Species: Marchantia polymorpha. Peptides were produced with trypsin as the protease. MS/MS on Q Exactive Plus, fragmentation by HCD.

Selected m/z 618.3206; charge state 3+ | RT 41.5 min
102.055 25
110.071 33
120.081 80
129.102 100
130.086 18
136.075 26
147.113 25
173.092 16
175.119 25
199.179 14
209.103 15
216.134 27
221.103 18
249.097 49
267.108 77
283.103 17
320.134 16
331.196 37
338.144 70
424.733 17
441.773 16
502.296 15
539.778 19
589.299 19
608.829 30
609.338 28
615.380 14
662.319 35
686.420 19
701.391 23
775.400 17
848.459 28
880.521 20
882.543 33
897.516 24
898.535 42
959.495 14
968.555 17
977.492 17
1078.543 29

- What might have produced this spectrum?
  1. SKM[+15.9949]EVAITEFNQKPSK [0.99]

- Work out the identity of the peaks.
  {"imm E": 102.06, "imm F": 120.08, "y1-H2O": 129.10, "y1-NH3": 130.09, "y1": 147.11, "b2": 216.13, "y3": 331.20, "y7++": 424.73, "y9++": 539.78, "b6": 662.32, "y6": 701.39, "b7": 775.40, "y7": 848.46, "y8-H2O": 959.50, "y8": 977.49, "y9": 1078.54}